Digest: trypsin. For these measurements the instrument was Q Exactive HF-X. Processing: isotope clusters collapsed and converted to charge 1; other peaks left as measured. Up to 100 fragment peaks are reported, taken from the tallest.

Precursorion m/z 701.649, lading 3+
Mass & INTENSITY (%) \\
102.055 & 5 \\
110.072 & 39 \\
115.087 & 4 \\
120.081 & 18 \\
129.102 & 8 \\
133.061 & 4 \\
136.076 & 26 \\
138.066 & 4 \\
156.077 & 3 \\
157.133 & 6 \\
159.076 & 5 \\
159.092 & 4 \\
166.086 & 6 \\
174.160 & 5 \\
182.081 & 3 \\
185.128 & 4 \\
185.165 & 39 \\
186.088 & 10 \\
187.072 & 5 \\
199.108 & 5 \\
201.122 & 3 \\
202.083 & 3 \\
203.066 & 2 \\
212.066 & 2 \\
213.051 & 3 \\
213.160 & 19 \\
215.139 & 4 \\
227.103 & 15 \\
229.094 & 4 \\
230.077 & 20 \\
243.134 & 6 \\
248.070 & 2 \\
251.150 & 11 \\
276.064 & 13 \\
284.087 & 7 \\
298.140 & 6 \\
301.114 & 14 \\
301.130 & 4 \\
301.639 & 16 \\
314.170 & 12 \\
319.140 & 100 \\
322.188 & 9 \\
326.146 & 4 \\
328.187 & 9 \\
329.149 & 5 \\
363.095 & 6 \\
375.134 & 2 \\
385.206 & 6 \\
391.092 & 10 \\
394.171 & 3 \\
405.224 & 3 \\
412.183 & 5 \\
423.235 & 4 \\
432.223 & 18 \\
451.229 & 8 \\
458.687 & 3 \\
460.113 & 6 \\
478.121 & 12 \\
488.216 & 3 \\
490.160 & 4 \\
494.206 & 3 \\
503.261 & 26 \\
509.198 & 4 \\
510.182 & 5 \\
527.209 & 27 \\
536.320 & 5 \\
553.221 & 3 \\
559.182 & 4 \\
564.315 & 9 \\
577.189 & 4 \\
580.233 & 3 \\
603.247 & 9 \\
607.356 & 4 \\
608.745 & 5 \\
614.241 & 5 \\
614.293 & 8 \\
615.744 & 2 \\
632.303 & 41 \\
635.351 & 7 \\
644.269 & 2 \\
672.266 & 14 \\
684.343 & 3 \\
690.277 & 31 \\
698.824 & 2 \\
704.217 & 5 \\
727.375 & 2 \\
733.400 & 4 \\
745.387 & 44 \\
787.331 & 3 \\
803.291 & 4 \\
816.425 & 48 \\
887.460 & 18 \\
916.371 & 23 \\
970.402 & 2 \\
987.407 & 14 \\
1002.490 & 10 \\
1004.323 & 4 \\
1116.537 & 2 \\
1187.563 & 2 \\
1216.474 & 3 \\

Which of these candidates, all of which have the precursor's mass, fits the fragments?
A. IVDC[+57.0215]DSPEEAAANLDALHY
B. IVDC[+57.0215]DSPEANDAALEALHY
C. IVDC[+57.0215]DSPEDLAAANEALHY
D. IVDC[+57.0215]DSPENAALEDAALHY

Candidate B, IVDC[+57.0215]DSPEANDAALEALHY. Number of matched b and y ions: 12 for A, 20 for B, 13 for C and 13 for D.

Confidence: 0.99
Labelled peaks: 319.140 y2, 816.425 y7, 745.387 y6, 632.303 y5, 185.165 a2, 110.072 Imm-H, 690.277 b6, 527.209 internal PEAND, 136.076 Imm-Y, 503.261 y4, 916.371 b8, 230.077 internal ND, 213.160 b2, 887.460 y8, 432.223 y3, 227.103 internal PE, 672.266 b6-H2O, 301.114 internal AND, 987.407 b9, 276.064 internal DC[+57.0215], 314.170 internal ALE, 478.121 internal DC[+57.0215]DS, 251.150 internal LH, 1002.490 y9, 186.088 internal AN, 391.092 internal DC[+57.0215]D, 322.188 internal ALH, 603.247 b5, 328.187 b3, 451.229 internal EALH, 614.293 y5-H2O, 385.206 internal AALE, 298.140 internal PEA, 157.133 internal AL-CO, 243.134 internal LE, 363.095 internal C[+57.0215]DS, 199.108 internal PE-CO, 187.072 internal DA, 159.076 internal DA-CO, 102.055 Imm-E, 412.183 internal PEAN, 215.139 internal LE-CO, 301.130 y2-H2O, 490.160 internal VDC[+57.0215]D, 185.128 internal AL, 488.216 b4, 182.081 y1, 787.331 b7, 202.083 internal ND-CO, 1216.474 b11, 203.066 internal DS, 698.824 y13-NH3++, 375.134 internal VDC[+57.0215], 248.070 internal DC[+57.0215]-CO, 1116.537 y10, 727.375 y6-H2O, 1187.563 y11